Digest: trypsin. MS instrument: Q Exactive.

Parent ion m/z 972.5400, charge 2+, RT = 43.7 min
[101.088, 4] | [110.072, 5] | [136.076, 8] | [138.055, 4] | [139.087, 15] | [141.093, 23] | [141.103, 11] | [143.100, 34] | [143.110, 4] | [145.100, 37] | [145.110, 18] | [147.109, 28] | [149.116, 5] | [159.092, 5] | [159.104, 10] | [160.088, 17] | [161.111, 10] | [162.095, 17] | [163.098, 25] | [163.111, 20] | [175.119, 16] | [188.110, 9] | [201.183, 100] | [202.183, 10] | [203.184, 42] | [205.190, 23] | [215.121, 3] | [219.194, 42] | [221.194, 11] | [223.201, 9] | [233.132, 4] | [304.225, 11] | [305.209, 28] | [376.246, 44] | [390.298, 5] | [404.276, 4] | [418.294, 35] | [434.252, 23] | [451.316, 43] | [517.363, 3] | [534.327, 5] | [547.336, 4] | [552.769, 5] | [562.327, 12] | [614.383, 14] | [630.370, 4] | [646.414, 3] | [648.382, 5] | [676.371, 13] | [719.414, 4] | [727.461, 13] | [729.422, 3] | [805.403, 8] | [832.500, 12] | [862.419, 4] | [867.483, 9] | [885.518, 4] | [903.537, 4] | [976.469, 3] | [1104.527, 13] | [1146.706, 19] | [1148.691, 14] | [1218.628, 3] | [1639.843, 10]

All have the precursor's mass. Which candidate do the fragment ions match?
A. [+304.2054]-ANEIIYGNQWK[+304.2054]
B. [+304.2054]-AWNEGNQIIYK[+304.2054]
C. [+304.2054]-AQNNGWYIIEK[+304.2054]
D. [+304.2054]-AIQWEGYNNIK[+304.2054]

B. For the b and y ions, the match counts are 2 for A, 10 for B, 2 for C and 2 for D.

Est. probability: 99%
Assignments: 136.076 = imm(Y); 159.092 = imm(W); 305.209 = intact tag; 376.246 = b1; 451.316 = y1; 534.327 = a2; 562.327 = b2; 614.383 = y2; 648.382 = a3; 676.371 = b3; 727.461 = y3; 805.403 = b4; 862.419 = b5; 976.469 = b6; 1104.527 = b7